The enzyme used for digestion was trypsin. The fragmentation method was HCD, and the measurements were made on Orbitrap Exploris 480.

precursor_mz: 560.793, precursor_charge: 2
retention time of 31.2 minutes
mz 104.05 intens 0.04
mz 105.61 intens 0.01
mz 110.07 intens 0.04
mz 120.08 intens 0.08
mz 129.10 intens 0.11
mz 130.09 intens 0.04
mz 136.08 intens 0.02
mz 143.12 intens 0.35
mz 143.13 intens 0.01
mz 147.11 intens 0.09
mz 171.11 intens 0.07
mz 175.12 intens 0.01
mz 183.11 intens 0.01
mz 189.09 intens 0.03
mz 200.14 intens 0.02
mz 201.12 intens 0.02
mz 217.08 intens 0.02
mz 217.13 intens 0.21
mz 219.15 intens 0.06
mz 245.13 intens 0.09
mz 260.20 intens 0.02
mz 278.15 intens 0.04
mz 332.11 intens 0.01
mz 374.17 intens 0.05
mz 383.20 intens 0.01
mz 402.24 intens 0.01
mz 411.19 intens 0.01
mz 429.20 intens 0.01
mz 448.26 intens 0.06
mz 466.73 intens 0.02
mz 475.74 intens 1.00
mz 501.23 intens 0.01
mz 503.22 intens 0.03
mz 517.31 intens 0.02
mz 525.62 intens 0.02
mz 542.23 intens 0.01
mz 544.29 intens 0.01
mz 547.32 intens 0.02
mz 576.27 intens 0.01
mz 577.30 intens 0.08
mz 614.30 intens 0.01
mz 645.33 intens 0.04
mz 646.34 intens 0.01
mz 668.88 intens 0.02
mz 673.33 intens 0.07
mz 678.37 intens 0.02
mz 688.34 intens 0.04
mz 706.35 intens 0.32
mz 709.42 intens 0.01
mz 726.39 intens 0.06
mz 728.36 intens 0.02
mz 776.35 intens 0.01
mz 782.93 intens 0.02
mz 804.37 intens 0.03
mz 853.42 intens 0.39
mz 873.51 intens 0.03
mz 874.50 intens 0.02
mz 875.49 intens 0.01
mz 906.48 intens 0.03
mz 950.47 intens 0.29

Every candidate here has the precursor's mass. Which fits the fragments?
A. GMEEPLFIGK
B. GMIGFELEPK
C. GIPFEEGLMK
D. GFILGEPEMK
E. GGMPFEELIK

Option: C; peptide: GIPFEEGLMK. Matches (b and y ions) = 3 for A, 1 for B, 10 for C, 2 for D and 3 for E.

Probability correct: 99%
Assigned peaks:
475.74	y_8 2+
853.42	y_7
143.12	a_2
706.35	y_6
950.47	y_8
217.13	int PF-CO
129.10	y_1-H2O
147.11	y_1
245.13	int PF
577.30	y_5
120.08	F immonium
673.33	b_6
171.11	b_2
448.26	y_4
374.17	int PFE
645.33	a_6
278.15	y_2
104.05	M immonium
688.34	y_6-H2O
130.09	y_1-NH3
503.22	int PFEE
466.73	y_8-H2O 2+
429.20	int EEGL